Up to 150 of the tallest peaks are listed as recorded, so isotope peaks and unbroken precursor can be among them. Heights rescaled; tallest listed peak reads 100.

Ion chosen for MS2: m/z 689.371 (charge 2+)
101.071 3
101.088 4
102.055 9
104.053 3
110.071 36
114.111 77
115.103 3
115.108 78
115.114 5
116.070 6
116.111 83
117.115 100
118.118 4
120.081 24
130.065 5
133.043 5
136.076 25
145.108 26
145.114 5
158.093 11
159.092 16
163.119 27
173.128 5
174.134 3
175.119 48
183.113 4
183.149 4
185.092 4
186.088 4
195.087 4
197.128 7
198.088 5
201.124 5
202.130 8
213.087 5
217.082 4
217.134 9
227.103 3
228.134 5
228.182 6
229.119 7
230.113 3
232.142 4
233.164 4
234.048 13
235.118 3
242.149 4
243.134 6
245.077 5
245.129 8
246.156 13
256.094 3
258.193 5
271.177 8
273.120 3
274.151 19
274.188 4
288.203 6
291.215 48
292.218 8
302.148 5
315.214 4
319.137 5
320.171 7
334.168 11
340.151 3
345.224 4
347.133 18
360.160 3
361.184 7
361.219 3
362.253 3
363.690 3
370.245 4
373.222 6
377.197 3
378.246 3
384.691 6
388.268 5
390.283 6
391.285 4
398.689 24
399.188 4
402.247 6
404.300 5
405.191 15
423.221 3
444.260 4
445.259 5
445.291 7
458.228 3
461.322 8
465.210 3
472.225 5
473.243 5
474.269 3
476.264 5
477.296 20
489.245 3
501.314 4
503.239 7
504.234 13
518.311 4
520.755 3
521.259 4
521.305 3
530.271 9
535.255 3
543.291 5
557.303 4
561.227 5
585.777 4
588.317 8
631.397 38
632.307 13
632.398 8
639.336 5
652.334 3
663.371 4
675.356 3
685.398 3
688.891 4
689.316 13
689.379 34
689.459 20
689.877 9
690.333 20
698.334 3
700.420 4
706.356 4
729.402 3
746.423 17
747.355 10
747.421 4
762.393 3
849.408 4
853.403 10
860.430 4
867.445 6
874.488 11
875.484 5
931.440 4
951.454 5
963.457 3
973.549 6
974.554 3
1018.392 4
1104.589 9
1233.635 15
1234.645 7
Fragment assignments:
y1 +R 175.119
y2 +L 288.203
y4 +MV 518.311
y5 +L 631.397
y6 +N(+0.98) 746.423
y7 +Q 874.488
y8 +V 973.549
y9 +M 1104.589
b1 +(+144.10)-E 274.151
b2 +M 405.191
b6 860.430
y1-NH3 158.093
y2-NH3 271.177
y3-NH3 370.245
y6-NH3 729.402
a1 246.156
a2 377.197
a3 476.264
internal N(+0.98)LM 360.160
immonium Q 101.071
immonium E 102.055
immonium M 104.053
cleaved tag 145.108
reporter ion 114.111
reporter ion 115.103
reporter ion 115.108
reporter ion 115.114
reporter ion 116.111
reporter ion 117.115
reporter ion isotope 118.118
y5 isotope 632.398
y6 isotope 747.421
y7 isotope 875.484
y8 isotope 974.554
Peptide call: (+144.10)-EMVQN(+0.98)LMVLR (almost certain)
PTMs: an iTRAQ 4-plex tag on the N-terminus and deamidation on N5
Share of listed intensity explained: 43%
Precursor neutral mass: 1376.727 Da

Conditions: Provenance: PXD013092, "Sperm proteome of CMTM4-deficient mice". Sample from Mus musculus. Conditions of this sample: material: sperm; itraq mix: Cmtm4 knockout and wild type. Enzymatic digestion was performed using trypsin. Mass spectrometer used: Q Exactive.